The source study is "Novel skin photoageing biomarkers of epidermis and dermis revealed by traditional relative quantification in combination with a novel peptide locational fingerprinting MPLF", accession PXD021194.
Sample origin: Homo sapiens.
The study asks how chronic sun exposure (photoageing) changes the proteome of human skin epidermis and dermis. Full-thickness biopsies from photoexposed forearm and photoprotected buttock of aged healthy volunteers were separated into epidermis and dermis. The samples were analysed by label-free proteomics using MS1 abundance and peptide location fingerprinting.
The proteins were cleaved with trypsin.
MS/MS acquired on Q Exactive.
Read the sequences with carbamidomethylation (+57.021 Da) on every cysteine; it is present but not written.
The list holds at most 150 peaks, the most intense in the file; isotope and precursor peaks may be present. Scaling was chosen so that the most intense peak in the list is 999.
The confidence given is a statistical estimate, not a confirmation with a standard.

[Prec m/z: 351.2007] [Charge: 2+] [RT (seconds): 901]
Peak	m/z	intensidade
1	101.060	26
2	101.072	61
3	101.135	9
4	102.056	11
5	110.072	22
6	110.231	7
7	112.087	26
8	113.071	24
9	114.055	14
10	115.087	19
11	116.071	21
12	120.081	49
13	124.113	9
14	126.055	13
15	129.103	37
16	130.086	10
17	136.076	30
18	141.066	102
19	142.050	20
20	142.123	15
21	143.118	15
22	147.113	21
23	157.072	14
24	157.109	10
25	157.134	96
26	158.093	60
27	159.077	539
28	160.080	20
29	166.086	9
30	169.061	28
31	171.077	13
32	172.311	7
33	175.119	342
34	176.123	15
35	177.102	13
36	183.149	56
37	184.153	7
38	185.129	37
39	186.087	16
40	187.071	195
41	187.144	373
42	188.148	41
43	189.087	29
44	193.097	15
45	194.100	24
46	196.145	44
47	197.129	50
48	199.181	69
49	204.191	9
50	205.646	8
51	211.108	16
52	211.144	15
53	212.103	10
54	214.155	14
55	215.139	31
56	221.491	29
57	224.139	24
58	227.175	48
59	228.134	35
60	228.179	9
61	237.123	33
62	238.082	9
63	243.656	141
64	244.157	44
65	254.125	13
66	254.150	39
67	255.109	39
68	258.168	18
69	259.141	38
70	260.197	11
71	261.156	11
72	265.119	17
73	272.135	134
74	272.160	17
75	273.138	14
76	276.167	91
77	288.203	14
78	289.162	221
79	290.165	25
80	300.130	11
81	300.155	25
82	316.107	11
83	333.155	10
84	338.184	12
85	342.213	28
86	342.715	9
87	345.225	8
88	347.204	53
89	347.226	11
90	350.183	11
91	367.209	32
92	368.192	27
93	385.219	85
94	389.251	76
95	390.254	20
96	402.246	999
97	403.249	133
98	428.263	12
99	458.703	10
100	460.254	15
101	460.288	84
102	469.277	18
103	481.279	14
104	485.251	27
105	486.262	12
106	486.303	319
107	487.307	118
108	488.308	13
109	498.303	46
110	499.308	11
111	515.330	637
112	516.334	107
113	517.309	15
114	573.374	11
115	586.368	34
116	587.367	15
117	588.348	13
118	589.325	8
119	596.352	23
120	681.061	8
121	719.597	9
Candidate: EGLLGGR 70%
Measured neutral mass: 700.387 Da
Annotated peaks: 102.06 [a1], 112.09 [imm(R-NH3)], 157.11 [y1-H2O], 158.09 [y1-NH3], 159.08 [a2], 160.08 [a2 iso1], 169.06 [b2-H2O], 175.12 [y1], 176.12 [y1 iso1], 187.07 [b2], 199.18 [internal LL-CO], 227.18 [internal LL], 228.13 [internal LGG], 228.18 [internal LL iso1], 258.17 [y5++], 272.14 [y3-NH3], 272.16 [a3], 273.14 [y3-NH3 iso1], 289.16 [y3], 290.17 [y3 iso1], 300.16 [b3], 385.22 [y4-NH3], 402.25 [y4], 403.25 [y4 iso1], 498.30 [y5-NH3], 499.31 [y5-NH3 iso1], 515.33 [y5], 516.33 [y5 iso1]